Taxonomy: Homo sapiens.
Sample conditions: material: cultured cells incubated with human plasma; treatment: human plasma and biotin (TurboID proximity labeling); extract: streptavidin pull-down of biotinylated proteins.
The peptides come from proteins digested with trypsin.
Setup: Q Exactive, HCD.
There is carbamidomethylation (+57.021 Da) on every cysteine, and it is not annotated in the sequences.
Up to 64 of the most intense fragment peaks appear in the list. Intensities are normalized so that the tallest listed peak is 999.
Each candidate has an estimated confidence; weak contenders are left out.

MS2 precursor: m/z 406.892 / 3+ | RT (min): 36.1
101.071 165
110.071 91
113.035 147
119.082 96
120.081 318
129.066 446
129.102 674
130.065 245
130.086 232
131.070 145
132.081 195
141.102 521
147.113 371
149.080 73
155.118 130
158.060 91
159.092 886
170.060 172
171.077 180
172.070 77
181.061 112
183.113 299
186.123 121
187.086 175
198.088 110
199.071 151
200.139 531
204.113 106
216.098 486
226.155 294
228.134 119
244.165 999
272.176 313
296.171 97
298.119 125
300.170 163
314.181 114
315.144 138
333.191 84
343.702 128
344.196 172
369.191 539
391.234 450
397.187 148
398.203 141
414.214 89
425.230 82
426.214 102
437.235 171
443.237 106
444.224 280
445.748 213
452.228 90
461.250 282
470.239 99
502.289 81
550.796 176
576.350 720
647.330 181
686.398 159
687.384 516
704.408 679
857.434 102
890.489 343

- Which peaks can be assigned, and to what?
  m/z 244.165: y2
m/z 159.092: immonium W
m/z 576.350: y5
m/z 704.408: y6
m/z 129.102: y1-H2O
m/z 200.139: int NL-CO
m/z 687.384: y6-NH3
m/z 216.098: b2
m/z 391.234: y3
m/z 147.113: y1
m/z 890.489: y7
m/z 120.081: immonium F
m/z 272.176: int LW-CO
m/z 226.155: y2-H2O
m/z 461.250: int QGKF
m/z 130.086: y1-NH3
m/z 445.748: y7++
m/z 550.796: y9-NH3++
m/z 344.196: y6-NH3++
m/z 437.235: y7-NH3++
m/z 101.071: immonium Q
m/z 300.170: int LW
m/z 199.071: b2-NH3
m/z 315.144: int WQ
m/z 186.123: int GK
m/z 228.134: int NL
m/z 314.181: int QGK
m/z 198.088: b2-H2O
m/z 414.214: int NLW
m/z 333.191: int GKF
m/z 502.289: y8++

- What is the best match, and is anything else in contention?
  TNLWQGKFPK [0.99]

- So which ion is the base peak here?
  The ion y2 gives the peak at m/z 244.165; it corresponds to the last 2 residues (PK), charge 1+.

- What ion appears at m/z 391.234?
  It is y3 at m/z 391.234: the last 3 residues (FPK), charge 1+.

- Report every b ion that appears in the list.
  b2.